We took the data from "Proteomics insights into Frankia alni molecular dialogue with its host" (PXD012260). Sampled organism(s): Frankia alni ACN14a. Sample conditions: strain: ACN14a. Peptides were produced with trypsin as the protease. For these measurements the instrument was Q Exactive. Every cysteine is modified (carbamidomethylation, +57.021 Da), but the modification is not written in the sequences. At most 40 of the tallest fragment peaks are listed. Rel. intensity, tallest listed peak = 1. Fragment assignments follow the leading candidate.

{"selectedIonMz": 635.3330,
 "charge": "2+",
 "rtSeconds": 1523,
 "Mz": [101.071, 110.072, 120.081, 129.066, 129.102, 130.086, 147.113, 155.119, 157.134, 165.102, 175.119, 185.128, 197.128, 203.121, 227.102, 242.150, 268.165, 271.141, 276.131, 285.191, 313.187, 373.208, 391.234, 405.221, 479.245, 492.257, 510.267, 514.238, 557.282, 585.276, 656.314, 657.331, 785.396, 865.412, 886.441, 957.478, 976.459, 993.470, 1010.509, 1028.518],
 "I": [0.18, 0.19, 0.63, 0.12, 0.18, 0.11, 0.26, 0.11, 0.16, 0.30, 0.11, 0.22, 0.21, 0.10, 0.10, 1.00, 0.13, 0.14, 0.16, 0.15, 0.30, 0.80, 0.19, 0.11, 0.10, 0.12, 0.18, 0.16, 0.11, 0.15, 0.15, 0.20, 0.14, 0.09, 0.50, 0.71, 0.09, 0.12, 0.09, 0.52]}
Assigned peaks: 147.113: y1 +K | 373.208: y3 +PE | 510.267: y4 +H | 657.331: y5 +F | 785.396: y6 +Q | 886.441: y7 +T | 957.478: y8 +A | 479.245: y8++ | 1028.518: y9 +A | 129.066: b2 +GA | 242.150: b3 +L | 313.187: b4 +A | 129.102: y1-H2O | 130.086: y1-NH3 | 492.257: y4-H2O | 1010.509: y9-H2O | 101.071: a2 | 285.191: a4 | 157.134: internal AL-CO | 185.128: internal AL | 227.102: internal PE | 514.238: internal TQFH | 110.072: immonium H | 120.081: immonium F
Candidate: GALAATQFHPEK - 99%
Theoretical neutral mass: 1268.6513 Da; Cleavages seen: 9 of 11